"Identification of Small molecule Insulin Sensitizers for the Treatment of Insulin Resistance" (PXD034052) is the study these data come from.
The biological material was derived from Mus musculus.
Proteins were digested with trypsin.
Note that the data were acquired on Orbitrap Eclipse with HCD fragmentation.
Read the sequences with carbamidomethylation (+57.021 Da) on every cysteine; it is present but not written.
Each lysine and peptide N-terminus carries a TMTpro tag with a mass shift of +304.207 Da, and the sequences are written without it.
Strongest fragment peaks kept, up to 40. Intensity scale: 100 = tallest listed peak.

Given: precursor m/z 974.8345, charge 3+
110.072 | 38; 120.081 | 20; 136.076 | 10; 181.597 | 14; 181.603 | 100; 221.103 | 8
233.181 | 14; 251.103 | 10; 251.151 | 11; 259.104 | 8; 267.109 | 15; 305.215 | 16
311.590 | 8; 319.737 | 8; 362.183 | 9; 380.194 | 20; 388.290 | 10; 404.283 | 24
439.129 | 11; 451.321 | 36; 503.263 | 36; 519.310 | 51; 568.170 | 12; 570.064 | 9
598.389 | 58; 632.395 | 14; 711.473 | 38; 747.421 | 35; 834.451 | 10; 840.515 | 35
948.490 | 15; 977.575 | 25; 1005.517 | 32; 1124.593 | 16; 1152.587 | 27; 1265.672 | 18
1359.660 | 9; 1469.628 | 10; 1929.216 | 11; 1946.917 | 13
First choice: VDLN(deam)SNGFICDYELHELFK
Estimated probability: 99%
Modifications: deamidation on N4
Bonds covered: 14 of 18
Protein match: Plastin-3 (Pls3, Q99K51)
Organism: Mus musculus
Neutral mass: 2921.482 Da
Peaks accounted for:
110.072 | 38 H immonium; 120.081 | 20 F immonium; 136.076 | 10 Y immonium; 181.597 | 14 ?; 181.603 | 100 ?; 221.103 | 8 ?
233.181 | 14 ?; 251.103 | 10 ?; 251.151 | 11 internal-LH; 259.104 | 8 internal-SNG; 267.109 | 15 internal-HE; 305.215 | 16 intact tag
311.590 | 8 ?; 319.737 | 8 ?; 362.183 | 9 internal-ELH-H2O; 380.194 | 20 internal-ELH; 388.290 | 10 ?; 404.283 | 24 b1
439.129 | 11 internal-CDY; 451.321 | 36 y1; 503.263 | 36 ?; 519.310 | 51 b2; 568.170 | 12 internal-CDYE; 570.064 | 9 ?
598.389 | 58 y2; 632.395 | 14 b3; 711.473 | 38 y3; 747.421 | 35 b4; 834.451 | 10 b5; 840.515 | 35 y4
948.490 | 15 b6; 977.575 | 25 y5; 1005.517 | 32 b7; 1124.593 | 16 a8; 1152.587 | 27 b8; 1265.672 | 18 b9
1359.660 | 9 ?; 1469.628 | 10 ?; 1929.216 | 11 ?; 1946.917 | 13 ?